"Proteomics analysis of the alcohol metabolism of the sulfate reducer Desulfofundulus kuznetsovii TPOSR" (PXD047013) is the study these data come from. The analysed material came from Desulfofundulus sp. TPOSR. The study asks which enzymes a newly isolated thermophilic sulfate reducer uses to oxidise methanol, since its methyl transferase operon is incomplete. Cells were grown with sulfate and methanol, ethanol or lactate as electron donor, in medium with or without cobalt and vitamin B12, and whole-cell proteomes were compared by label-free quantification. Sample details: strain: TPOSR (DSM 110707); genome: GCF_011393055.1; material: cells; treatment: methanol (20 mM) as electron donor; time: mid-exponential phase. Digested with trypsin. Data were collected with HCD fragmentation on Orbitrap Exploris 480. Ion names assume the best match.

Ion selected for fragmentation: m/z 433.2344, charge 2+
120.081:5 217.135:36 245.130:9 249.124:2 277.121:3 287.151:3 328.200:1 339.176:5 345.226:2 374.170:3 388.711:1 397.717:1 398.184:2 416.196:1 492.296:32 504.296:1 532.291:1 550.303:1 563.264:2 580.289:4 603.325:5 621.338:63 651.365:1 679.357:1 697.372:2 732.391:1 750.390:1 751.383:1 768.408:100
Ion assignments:
y3: 345.226
y4: 492.296
y5: 621.338
b2: 245.130
y3-NH3: 328.200
y5-H2O: 603.325
a2: 217.135
internal EF-CO: 249.124
internal EF: 277.121
imm. F: 120.081
Candidate: LMEFIGR (90%)
Modified residues: none; Molecular formula: C39H64N10O10S; Mass error: +1.7 ppm; Matched intensity: 54%; Bond coverage: 3 of 6; Observed mass: 864.454 Da; Termini: one end was not made by the enzyme; Stretches of unproven order: L1-M2, I5-R7